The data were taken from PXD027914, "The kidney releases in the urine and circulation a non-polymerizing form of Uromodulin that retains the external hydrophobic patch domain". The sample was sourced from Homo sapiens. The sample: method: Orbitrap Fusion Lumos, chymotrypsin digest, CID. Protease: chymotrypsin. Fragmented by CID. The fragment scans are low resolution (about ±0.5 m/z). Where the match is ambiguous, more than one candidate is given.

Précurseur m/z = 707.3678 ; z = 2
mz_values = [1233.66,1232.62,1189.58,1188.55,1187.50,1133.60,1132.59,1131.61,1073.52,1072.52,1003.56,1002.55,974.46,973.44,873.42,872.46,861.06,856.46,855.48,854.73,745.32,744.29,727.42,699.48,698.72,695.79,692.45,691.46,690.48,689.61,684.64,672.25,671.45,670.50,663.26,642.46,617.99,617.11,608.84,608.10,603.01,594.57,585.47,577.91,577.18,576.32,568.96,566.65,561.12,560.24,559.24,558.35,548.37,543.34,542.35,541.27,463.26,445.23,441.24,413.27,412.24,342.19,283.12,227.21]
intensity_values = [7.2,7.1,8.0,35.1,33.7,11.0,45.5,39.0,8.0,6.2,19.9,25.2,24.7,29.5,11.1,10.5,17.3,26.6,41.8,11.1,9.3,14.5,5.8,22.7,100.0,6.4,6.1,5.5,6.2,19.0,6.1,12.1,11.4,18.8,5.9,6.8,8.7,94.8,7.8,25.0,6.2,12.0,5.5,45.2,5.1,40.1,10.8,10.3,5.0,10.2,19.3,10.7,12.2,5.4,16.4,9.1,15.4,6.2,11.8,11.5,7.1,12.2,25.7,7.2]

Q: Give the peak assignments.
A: 283.12 = y2, 412.24 = y3, 559.24 = y4, 744.29 = y6, 872.46 = y7, 973.44 = y8, 1072.52 = y9, 1187.50 = y10, 594.57 = y10^2, 227.21 = b2, 342.19 = b3, 441.24 = b4, 542.35 = b5, 670.50 = b6, 727.42 = b7, 855.48 = b8, 1002.55 = b9, 1131.61 = b10, 1232.62 = b11, 617.11 = b11^2, 541.27 = y4-H2O, 585.47 = y10-H2O^2, 413.27 = a4, 642.46 = a6, 698.72 = prec-H2O^2, 543.34 = b5+i, 856.46 = b8+i, 1003.56 = b9+i

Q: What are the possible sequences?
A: LIDVTKGQFETY - very strong, 99%

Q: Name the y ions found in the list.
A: y2, y3, y4, y6, y7, y8, y9 and y10.

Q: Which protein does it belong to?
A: Acid ceramidase (ASAH1, Q13510), residues 373 to 384.

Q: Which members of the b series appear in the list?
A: b2, b3, b4, b5, b6, b7, b8, b9, b10 and b11.

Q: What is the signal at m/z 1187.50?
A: The signal at m/z 1187.50 corresponds to y10, namely the last 10 residues (DVTKGQFETY), charge 1+.